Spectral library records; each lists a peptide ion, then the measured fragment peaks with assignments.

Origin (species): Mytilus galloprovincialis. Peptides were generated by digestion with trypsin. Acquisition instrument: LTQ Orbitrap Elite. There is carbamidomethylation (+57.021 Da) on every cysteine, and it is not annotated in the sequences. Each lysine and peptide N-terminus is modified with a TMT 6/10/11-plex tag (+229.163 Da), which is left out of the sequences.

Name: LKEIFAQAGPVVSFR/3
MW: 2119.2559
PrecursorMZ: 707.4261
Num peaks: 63
110.070 22
116.685 8
120.081 20 F immonium
175.118 30 y1
182.677 8
187.980 8
189.191 8
193.253 8
206.895 8
208.785 8
230.170 54 cleaved tag
244.269 8
248.180 11
253.241 100
254.151 9 GPV internal
255.261 90
259.274 94
268.918 8
288.417 8
293.393 8
305.161 10 y2-NH3
310.159 13
342.249 10 b2-NH3++
389.278 9
448.918 11
468.218 12
492.432 10
508.289 20 y4
556.307 10
606.642 10
613.068 9
618.896 10
625.186 11
685.501 19
704.409 13 y6
761.431 48 y7
824.401 13
829.552 17 b3
832.463 24 y8
866.967 11
942.635 14 b4
943.492 15 y9-NH3
960.520 26 y9
980.107 12
1012.634 16
1031.558 48 y10
1059.160 13
1136.609 14
1164.545 13
1178.622 40 y11
1191.249 12
1288.796 15 b7
1330.583 18
1412.150 15
1456.254 14
1512.095 16
1603.699 16
1651.135 18
1741.454 19
1743.454 16
1762.518 18
1806.999 44
1812.993 17
Confidence in the match: 99%

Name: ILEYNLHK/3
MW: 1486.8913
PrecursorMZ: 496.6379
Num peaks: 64
102.055 6 E immonium
110.071 48 H immonium
120.081 6
136.076 40 Y immonium
156.077 3
159.092 2
173.150 3
175.157 3
188.160 5
215.140 2
229.167 2
230.171 81 cleaved tag
248.181 13
253.242 72
255.249 7
257.255 95
259.275 100
278.115 3
315.259 15 a1
330.271 3
343.255 26 b1
351.312 4
355.210 2
357.212 2
375.277 3
376.276 71 y1
386.261 4
388.256 5
416.250 11
425.107 2
428.344 3 a2
456.339 30 b2
489.360 7
490.318 2
493.789 2
503.284 6
507.168 2
512.333 2
513.336 45 y2
523.323 7
557.387 9 a3
576.394 26
585.382 88 b3
588.374 4
603.404 3
616.367 10
626.422 6 y3
636.406 3
646.662 2
720.450 10 a4
740.463 6 y4
748.444 37 b4
762.472 17
817.474 4
818.447 2
820.503 2
833.510 15
834.509 92
836.514 34
862.490 42 b5
1016.722 3
1229.243 2
1230.379 2
1470.625 3
Confidence in the match: 99%